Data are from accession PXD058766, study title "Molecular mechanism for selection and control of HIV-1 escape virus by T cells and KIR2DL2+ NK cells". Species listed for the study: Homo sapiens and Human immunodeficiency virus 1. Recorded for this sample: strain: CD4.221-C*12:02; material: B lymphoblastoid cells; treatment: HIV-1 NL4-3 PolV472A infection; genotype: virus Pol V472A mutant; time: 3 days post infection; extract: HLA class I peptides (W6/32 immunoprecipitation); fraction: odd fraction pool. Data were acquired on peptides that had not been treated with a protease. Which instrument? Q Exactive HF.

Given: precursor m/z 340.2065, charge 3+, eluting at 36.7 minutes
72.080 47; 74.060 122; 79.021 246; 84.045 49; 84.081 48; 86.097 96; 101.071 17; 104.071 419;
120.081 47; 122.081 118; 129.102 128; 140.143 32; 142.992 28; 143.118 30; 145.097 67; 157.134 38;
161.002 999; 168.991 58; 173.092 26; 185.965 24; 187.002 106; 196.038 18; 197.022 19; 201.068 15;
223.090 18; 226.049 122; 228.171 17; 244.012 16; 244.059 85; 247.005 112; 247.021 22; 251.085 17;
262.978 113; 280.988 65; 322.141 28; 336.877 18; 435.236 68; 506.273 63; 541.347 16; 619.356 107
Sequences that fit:
#1 TAVKIAPRY, probability 99%
Mods: none; Chemical formula: C47H79N13O12; Share of listed intensity explained: 18%; Cleavages seen: 4 of 8; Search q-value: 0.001; From protein: Methionine synthase (MTR, Q99707); Position in protein: 868-876; Precursor neutral mass: 1017.598 Da; Order not fixed by the main ion series: T1-A2, V3-K4, P7-Y9
Ions assigned: 72.080 [Imm-V] | 74.060 [a1] | 84.081 [Imm-K-NH3] | 86.097 [Imm-L/I] | 145.097 [a2] | 173.092 [b2] | 435.236 [y3] | 506.273 [y4] | 619.356 [y5]